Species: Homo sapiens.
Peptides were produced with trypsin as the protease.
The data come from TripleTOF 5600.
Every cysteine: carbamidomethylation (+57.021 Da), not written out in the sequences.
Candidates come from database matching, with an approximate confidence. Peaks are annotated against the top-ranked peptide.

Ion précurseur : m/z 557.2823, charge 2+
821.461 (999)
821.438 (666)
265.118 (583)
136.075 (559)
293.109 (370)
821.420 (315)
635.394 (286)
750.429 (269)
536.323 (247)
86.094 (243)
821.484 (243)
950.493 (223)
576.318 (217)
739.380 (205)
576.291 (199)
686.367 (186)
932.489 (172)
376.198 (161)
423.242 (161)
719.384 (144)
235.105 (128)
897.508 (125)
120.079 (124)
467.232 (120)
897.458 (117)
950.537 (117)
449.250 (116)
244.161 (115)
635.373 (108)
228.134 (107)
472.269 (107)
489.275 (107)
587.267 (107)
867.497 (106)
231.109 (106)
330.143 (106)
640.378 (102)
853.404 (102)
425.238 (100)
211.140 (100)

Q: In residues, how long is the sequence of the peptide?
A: Its length is 9 residues.

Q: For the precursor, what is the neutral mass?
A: Neutral mass: 1112.550 Da; formula: (m/z − 1.00728) × 2.

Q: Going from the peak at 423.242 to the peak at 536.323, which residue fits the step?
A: The interval measures 113.081 and matches leucine or isoleucine (L/I), residue mass 113.084.

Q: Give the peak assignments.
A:
y3 +FTR 423.242
y4 +L 536.323
y5 +V 635.394
y6 +D 750.429
y7 +A 821.461
y8 +E 950.493
b2 +YE 293.109
y8-H2O 932.489
y8-NH3++ 467.232
a2 265.118
imm. L/I 86.094
imm. F 120.079
imm. Y 136.075

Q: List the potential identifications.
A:
* YEADVLFTR 99%

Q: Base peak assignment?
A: The signal at m/z 821.461 is annotated y7: the last 7 residues (ADVLFTR), charge 1+.

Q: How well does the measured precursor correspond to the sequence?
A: The calculated m/z comes out at 557.2824, for an error of -0.2 ppm.